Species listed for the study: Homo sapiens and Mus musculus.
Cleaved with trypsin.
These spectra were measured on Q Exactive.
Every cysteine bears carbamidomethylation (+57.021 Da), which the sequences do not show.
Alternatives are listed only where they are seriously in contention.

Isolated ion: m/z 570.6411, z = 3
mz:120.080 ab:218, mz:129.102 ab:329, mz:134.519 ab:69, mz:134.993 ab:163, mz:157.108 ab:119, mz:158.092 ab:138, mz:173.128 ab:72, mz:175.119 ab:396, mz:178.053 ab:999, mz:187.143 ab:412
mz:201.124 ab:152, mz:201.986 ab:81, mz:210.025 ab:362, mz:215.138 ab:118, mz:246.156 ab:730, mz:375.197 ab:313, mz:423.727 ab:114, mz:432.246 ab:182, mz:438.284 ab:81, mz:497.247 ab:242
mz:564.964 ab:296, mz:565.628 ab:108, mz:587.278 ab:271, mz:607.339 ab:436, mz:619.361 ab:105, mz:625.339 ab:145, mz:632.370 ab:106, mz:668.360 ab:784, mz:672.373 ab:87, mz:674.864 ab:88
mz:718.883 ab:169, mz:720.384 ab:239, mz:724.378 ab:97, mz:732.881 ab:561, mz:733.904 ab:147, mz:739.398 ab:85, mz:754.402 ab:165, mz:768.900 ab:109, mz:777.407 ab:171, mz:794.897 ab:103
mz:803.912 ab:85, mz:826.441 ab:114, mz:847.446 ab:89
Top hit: RNPEPLRFLPDEAR, secure
Theoretical neutral mass: 1708.9009 Da; Precursor mass error: +0.3 ppm; Explained intensity: 55%; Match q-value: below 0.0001; Observed mass: 1708.901 Da
Peak assignments: 175.119 (y1); 246.156 (y2); 375.197 (y3); 587.278 (y5); 607.339 (y10^2+); 720.384 (y12^2+); 777.407 (y13^2+); 497.247 (b4); 432.246 (b7^2+); 668.360 (b11^2+); 732.881 (b12^2+); 157.108 (y1-H2O); 158.092 (y1-NH3); 768.900 (y13-NH3^2+); 423.727 (b7-NH3^2+); 724.378 (b12-NH3^2+); 564.964 (precursor-NH3^3+); 120.080 (Imm-F)